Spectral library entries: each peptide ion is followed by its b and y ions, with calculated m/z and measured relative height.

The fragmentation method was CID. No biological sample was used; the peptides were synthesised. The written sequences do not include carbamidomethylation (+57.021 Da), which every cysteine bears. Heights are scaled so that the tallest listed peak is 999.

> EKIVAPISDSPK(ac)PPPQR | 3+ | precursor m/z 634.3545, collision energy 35
200.619:20 = y3²⁺
249.145:30 = y4²⁺
258.145:30 = b2
297.672:320 = y5²⁺
303.178:20 = y2
371.229:30 = b3
382.724:20 = y6²⁺
400.230:60 = y3
431.251:450 = y7²⁺
470.297:80 = b4
474.767:110 = y8²⁺
477.269:20 = b9²⁺
497.283:120 = y4
520.785:80 = b10²⁺
532.280:50 = y9²⁺
541.334:170 = b5
569.311:60 = b11²⁺
575.796:80 = y10²⁺
594.336:999 = y5
638.387:10 = b6
654.364:210 = b12²⁺
680.865:330 = y12²⁺
702.890:40 = b13²⁺
716.383:180 = y13²⁺
751.471:60 = b7
764.441:70 = y6
765.917:40 = y14²⁺
799.943:20 = b15²⁺
822.459:100 = y15²⁺
838.503:80 = b8
861.494:120 = y7
863.972:60 = b16²⁺
886.507:30 = y16²⁺
948.526:20 = y8
953.530:70 = b9
1040.562:150 = b10
1063.553:10 = y9
1137.615:20 = b11
1307.721:120 = b12

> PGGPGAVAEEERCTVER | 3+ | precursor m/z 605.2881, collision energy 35
212.103:30 = b3
366.177:20 = b5
410.708:40 = y6²⁺
437.214:50 = b6
475.230:140 = y7²⁺
536.283:40 = b7
539.751:70 = y8²⁺
575.778:30 = b12²⁺
639.791:210 = y10²⁺
689.325:310 = y11²⁺
724.844:130 = y12²⁺
736.362:10 = b9
753.354:180 = y13²⁺
801.881:450 = y14²⁺
820.409:60 = y6
830.391:649 = y15²⁺
858.902:999 = y16²⁺
865.405:40 = b10

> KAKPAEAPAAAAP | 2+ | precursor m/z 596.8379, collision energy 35
328.234:10 = b3
468.269:20 = b10²⁺
497.272:20 = y6
503.788:150 = b11²⁺
539.306:999 = b12²⁺
568.309:10 = y7
625.367:10 = b6
696.404:30 = b7
865.441:20 = y10
935.531:10 = b10
1006.568:30 = b11
1077.605:40 = b12

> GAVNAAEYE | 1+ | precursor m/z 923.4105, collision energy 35
311.124:30 = y2
413.214:60 = b5
440.166:20 = y3
484.251:100 = b6
511.203:30 = y4
582.241:40 = y5
613.294:390 = b7
696.284:110 = y6
776.357:999 = b8
795.352:40 = y7
866.389:30 = y8

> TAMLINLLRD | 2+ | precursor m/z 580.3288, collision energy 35
173.092:10 = b2
290.146:220 = y2
304.133:70 = b3
403.230:140 = y3
417.217:120 = b4
494.286:170 = y8²⁺
513.810:999 = b9²⁺
516.314:80 = y4
529.805:30 = y9²⁺
530.301:140 = b5
630.357:230 = y5
644.344:40 = b6
743.441:230 = y6
757.428:80 = b7
856.525:110 = y7
870.512:160 = b8
987.566:90 = y8

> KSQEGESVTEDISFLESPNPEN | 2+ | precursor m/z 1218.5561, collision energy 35
359.156:140 = y3
473.199:60 = y4
570.252:490 = y5
657.284:569 = y6
659.299:110 = b6
746.332:50 = b7
769.354:70 = b14²⁺
786.326:170 = y7
825.896:30 = b15²⁺
845.400:350 = b8
890.418:20 = b16²⁺
899.411:330 = y8
933.934:50 = b17²⁺
946.448:140 = b9
1039.482:140 = b19²⁺
1046.479:230 = y9
1075.490:330 = b10
1088.008:80 = b20²⁺
1133.511:460 = y10
1152.529:410 = b21²⁺
1190.517:320 = b11
1246.595:90 = y11
1303.601:899 = b12
1361.622:100 = y12
1390.633:340 = b13
1490.665:100 = y13
1537.702:599 = b14
1591.712:230 = y14
1650.786:599 = b15
1690.781:20 = y15
1777.813:70 = y16
1779.828:999 = b16
1866.860:609 = b17
1963.877:50 = y18

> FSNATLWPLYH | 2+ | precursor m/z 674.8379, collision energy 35
235.108:20 = b2
319.140:30 = y2
349.151:30 = b3
420.188:110 = b4
432.224:20 = y3
465.248:20 = y7²⁺
500.766:50 = y8²⁺
521.235:80 = b5
529.277:739 = y4
557.788:190 = y9²⁺
601.304:70 = y10²⁺
634.320:340 = b6
715.356:999 = y5
820.399:220 = b7
828.440:300 = y6
917.452:20 = b8
929.488:350 = y7
1000.525:70 = y8
1030.536:20 = b9
1114.568:30 = y9
1193.599:30 = b10